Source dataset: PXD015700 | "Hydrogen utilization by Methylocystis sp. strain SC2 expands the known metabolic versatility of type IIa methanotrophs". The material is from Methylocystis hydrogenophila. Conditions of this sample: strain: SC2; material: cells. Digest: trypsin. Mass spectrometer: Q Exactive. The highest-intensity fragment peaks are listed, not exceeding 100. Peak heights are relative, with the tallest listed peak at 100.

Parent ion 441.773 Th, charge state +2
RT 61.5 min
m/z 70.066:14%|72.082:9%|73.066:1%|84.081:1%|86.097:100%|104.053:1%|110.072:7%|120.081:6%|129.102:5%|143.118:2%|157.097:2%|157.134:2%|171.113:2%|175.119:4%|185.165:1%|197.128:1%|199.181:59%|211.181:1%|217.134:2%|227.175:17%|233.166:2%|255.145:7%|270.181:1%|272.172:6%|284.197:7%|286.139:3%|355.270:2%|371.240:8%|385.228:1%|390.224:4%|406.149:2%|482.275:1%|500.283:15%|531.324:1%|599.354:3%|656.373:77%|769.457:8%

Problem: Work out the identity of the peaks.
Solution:
- 175.119: y1
- 272.172: y2
- 371.240: y3
- 500.283: y4
- 599.354: y5
- 656.373: y6
- 769.457: y7
- 385.228: y7++
- 227.175: b2
- 284.197: b3
- 255.145: y2-NH3
- 482.275: y4-H2O
- 199.181: a2
- 129.102: internal GV-CO
- 143.118: internal LG-CO
- 157.097: internal GV
- 171.113: internal LG
- 197.128: internal VP
- 270.181: internal LGV
- 286.139: internal GVE
- 70.066: imm P
- 72.082: imm V
- 86.097: imm L/I

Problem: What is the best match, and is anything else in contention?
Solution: LLGVEVPR
Confidence in the match: 99%

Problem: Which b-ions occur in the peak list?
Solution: b2 and b3.

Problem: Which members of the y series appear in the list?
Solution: y1, y2, y3, y4, y5, y6 and y7.

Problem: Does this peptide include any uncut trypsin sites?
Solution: No missed sites.